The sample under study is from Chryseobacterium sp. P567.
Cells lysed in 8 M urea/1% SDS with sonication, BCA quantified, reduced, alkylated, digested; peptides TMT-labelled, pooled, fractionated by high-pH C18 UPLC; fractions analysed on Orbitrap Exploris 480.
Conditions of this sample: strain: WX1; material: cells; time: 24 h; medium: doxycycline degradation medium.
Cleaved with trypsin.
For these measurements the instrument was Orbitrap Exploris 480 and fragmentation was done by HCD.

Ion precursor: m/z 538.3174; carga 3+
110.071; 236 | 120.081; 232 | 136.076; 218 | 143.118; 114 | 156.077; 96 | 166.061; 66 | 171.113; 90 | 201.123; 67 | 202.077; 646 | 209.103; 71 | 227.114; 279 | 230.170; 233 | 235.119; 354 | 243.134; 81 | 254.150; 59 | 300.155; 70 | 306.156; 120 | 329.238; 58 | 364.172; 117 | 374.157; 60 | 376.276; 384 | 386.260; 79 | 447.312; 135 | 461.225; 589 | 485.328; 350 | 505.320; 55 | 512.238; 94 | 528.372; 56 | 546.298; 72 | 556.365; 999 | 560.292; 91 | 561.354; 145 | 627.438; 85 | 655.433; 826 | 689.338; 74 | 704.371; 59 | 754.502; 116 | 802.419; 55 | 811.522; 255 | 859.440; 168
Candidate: [TMT6plex]-VGVAVVGLEVPHAH, probability 99%
Modifications: a TMT 6/10/11-plex tag on the N-terminus
Error: +0.3 ppm
Explained intensity: 71%
Neutral mass: 1611.930 Da
Order not shown by the fragments: none
Interpreted peaks:
556.365	b4
655.433	b5
461.225	y4
235.119	int. PH
485.328	b3
227.114	y2
811.522	b7
110.071	imm H
230.170	whole tag
859.440	y8
306.156	int. PHA
364.172	y3
754.502	b6
143.118	int. VA-CO
156.077	y1
560.292	y5
171.113	int. VA
627.438	a5
243.134	int. LE
386.260	b2
689.338	y6
209.103	y2-H2O
300.155	int. GLE
329.238	b1
528.372	a4
802.419	y7